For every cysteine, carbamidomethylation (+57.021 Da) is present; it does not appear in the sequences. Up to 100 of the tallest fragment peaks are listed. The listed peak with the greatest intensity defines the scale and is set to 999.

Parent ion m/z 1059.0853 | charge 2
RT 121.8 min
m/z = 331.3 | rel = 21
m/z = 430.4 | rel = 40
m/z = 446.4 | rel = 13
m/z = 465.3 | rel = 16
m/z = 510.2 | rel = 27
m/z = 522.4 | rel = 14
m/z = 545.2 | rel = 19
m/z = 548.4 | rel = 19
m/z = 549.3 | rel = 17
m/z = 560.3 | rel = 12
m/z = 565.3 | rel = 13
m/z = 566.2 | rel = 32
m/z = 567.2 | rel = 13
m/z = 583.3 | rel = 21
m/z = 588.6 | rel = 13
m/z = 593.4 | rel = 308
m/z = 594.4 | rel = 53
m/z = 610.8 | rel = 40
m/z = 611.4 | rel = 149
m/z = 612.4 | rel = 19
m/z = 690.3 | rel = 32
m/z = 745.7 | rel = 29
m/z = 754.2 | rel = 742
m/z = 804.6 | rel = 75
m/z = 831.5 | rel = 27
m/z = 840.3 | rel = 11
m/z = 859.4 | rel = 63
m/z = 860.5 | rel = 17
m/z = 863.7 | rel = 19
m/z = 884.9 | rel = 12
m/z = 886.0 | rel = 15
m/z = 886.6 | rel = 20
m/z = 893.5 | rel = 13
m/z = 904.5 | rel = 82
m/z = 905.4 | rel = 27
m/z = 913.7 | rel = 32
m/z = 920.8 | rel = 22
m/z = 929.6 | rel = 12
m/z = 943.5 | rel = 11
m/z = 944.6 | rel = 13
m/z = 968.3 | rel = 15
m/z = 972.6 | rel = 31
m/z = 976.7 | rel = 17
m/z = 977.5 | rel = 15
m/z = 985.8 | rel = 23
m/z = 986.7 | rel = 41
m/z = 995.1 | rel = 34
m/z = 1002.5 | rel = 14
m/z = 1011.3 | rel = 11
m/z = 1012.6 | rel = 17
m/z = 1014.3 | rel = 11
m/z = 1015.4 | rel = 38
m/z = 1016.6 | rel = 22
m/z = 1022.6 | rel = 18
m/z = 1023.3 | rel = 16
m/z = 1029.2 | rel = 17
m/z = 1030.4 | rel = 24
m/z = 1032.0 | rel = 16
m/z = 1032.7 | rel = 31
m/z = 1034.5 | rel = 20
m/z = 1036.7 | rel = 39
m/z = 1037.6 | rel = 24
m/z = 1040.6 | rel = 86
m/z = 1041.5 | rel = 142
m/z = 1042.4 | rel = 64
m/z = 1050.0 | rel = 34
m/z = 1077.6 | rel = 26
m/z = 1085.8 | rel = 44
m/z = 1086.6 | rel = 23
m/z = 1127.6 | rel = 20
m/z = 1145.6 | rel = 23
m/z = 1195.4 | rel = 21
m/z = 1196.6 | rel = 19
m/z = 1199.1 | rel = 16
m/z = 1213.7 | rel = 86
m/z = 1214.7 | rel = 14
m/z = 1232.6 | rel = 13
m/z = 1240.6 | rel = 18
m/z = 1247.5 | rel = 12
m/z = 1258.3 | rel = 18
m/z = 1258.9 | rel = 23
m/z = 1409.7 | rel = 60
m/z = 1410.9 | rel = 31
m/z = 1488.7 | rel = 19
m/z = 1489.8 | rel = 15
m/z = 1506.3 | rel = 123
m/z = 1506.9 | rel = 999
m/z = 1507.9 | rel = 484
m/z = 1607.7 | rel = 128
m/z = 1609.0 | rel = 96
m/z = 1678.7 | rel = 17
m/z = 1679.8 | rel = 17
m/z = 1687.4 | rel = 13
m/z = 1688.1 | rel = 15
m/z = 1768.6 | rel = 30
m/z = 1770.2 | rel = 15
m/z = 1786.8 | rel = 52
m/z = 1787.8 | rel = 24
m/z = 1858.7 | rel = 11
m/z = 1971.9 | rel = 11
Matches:
1. GAYFATPPVQLINSLDVALK, 99%
Elemental formula: C99H157N23O28
Calculated monoisotopic mass: 2116.1568 Da
Precursor mass error: -0.4 ppm
Explained intensity: 70%
Bonds covered: 11 of 19
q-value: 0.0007
Source protein: Alanine--glyoxylate aminotransferase 1 (AGX1, P43567)
Location: 253-272
Taxon: Saccharomyces cerevisiae
Order not fixed by the main ion series: G1-A2, F4-A5, P8-V9, N13-D16, A18-K20
Assignments: [(331.3, "y(3)"), (430.4, "y(4)"), (510.2, "b(5)"), (583.3, "a(6)"), (593.4, "b(6)-H2O"), (594.4, "b(6)-H2O isotope"), (611.4, "b(6)"), (612.4, "b(6) isotope"), (690.3, "b(7)-H2O"), (754.2, "y(14)++"), (804.6, "y(15)++"), (859.4, "y(8)"), (860.5, "y(8) isotope"), (886.6, "b(9)-H2O"), (904.5, "b(9)"), (905.4, "b(9) isotope"), (913.7, "y(17)++"), (972.6, "y(9)"), (995.1, "y(18)++"), (1015.4, "b(10)-NH3"), (1032.7, "b(10)"), (1050.0, "precursor-H2O++"), (1085.8, "y(10)"), (1086.6, "y(10) isotope"), (1145.6, "b(11)"), (1213.7, "y(11)"), (1214.7, "y(11) isotope"), (1258.9, "b(12)"), (1409.7, "y(13)"), (1506.9, "y(14)"), (1507.9, "y(14) isotope"), (1607.7, "y(15)"), (1786.8, "b(17)"), (1787.8, "b(17) isotope")]

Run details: The sample is from Saccharomyces cerevisiae. Recorded for this sample: run type: fraction series; material: daughter cells; time: one synchronized cell cycle from virgin G1 cells; fraction: 10. The protease here was trypsin. MS instrument: LTQ Orbitrap. Fragments were measured at unit resolution, so match them within 0.5 m/z.